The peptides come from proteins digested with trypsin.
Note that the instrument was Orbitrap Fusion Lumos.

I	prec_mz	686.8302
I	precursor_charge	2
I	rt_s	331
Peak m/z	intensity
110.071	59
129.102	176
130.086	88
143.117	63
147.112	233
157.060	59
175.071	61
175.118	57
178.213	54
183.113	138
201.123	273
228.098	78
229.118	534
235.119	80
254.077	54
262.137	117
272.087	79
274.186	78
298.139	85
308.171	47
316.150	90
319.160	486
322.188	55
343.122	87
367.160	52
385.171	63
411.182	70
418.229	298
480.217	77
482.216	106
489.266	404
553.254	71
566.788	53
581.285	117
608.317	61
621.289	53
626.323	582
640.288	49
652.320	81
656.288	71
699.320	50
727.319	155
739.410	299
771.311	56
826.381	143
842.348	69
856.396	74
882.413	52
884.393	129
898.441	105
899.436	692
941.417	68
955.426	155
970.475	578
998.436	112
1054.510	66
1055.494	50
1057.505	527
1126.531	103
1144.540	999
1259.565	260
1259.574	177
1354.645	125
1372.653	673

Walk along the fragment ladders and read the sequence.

The precursor m/z of 686.8302 at charge 2+ translates to a neutral mass of 1371.646 Da.

The y-ion series, read from the C-terminus, with a start of 19.018 (water plus a proton):
y1 147.112: +128.094 = K
y2 262.137: +115.025 = D
y3 319.160: +57.023 = G
y4 418.229: +99.069 = V
y5 489.266: +71.037 = A
y6 626.323: +137.057 = H
y7 739.410: +113.087 = L/I
y8 899.436: +160.026 = C(+57.02)
y9 970.475: +71.039 = A
y10 1057.505: +87.030 = S
y11 1144.540: +87.035 = S
y12 1259.565: +115.025 = D
Remaining mass between the last y ion and MH+: 113.09 = L/I

b ions: N-terminus first, starting mass one proton (1.007):
b2 229.118: +228.111 = possibly D + L/I, or E + V, or M + P (order not shown)
b3 316.150: +87.032 = S
b(n) 884.393: +568.243 = an unassigned stretch
b(n) 955.426: +71.033 = A

The match is LDSSAC(cam)LHAVGDK (calculated mass 1371.645 Da). These steps cannot tell L from I.

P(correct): 99%
Annotated peaks: 110.071 is immonium H, 129.102 is y1-H2O, 130.086 is y1-NH3, 147.112 is y1, 157.060 is internal SS-H2O, 175.071 is internal SS, 201.123 is a2, 229.118 is b2, 262.137 is y2, 298.139 is b3-H2O, 308.171 is internal HAV, 316.150 is b3, 319.160 is y3, 322.188 is internal LHA, 385.171 is b4-H2O, 411.182 is internal C(cam)LH, 418.229 is y4, 482.216 is internal AC(cam)LH, 489.266 is y5, 608.317 is y6-H2O, 621.289 is y12-H2O++, 626.323 is y6, 739.410 is y7, 856.396 is a8, 882.413 is y8-NH3, 884.393 is b8, 899.436 is y8, 955.426 is b9, 970.475 is y9, 1057.505 is y10, 1126.531 is y11-H2O, 1144.540 is y11, 1259.565 is y12, 1372.653 is precursor